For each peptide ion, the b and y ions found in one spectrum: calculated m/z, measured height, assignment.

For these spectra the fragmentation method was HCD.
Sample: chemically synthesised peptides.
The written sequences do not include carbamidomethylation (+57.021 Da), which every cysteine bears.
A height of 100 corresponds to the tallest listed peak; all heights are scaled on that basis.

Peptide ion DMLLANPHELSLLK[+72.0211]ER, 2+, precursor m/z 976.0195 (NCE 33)
- 175.1190	17% = y1
- 247.0747	47% = b2
- 304.1616	3% = y2
- 360.1588	55% = b3
- 473.2428	14% = b4
- 504.2776	7% = y3
- 544.2800	9% = b5
- 598.8353	25% = y9^2+
- 617.3617	6% = y4
- 647.3617	21% = y10^2+
- 658.3229	2% = b6
- 704.3832	2% = y11^2+
- 730.4457	4% = y5
- 739.9017	6% = y12^2+
- 796.4437	5% = y13^2+
- 817.4778	18% = y6
- 852.9858	4% = y14^2+
- 918.5060	2% = y15^2+
- 930.5618	28% = y7
- 1021.4772	3% = b9
- 1059.6045	33% = y8
- 1134.5612	3% = b10
- 1196.6633	17% = y9
- 1293.7162	100% = y10
- 1334.6772	2% = b12
- 1407.7590	32% = y11
- 1478.7961	29% = y12
- 1591.8802	9% = y13

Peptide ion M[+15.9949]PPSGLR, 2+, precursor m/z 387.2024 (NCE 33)
- 175.1190	100% = y1
- 245.0954	34% = b2
- 288.2030	15% = y2
- 345.2245	10% = y3

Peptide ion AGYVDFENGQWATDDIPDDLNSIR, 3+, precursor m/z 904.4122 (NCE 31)
- 129.0659	1% = b2
- 175.1190	7% = y1
- 188.1212	1% = y3^2+
- 288.2030	2% = y2
- 292.1292	12% = b3
- 375.2350	4% = y3
- 391.1976	4% = b4
- 465.2380	33% = y8^2+
- 489.2780	7% = y4
- 506.2245	5% = b5
- 521.7800	1% = y9^2+
- 602.3621	12% = y5
- 653.2930	2% = b6
- 717.3890	13% = y6
- 782.3356	4% = b7
- 815.8890	1% = y14^2+
- 832.4159	10% = y7
- 896.3785	1% = b8
- 929.4687	100% = y8
- 953.4000	2% = b9
- 1042.5527	4% = y9
- 1081.4585	6% = b10
- 1157.5797	2% = y10
- 1267.5378	2% = b11
- 1272.6067	5% = y11
- 1320.5961	2% = y23^2+
- 1338.5750	2% = b12
- 1373.6543	4% = y12
- 1439.6227	1% = b13
- 1444.6914	1% = y13
- 1669.6765	1% = b15

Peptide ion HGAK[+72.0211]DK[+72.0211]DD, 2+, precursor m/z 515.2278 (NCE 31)
- 134.0448	56% = y1
- 195.0876	41% = b2
- 249.0717	93% = y2
- 266.1248	29% = b3
- 291.1375	3% = b5^2+
- 391.1956	21% = b6^2+
- 418.1876	7% = y6^2+
- 446.6984	9% = y7^2+
- 448.7090	7% = b7^2+
- 449.1878	14% = y3
- 466.2408	76% = b4
- 581.2678	100% = b5
- 781.3839	82% = b6
- 892.3894	1% = y7
- 896.4108	26% = b7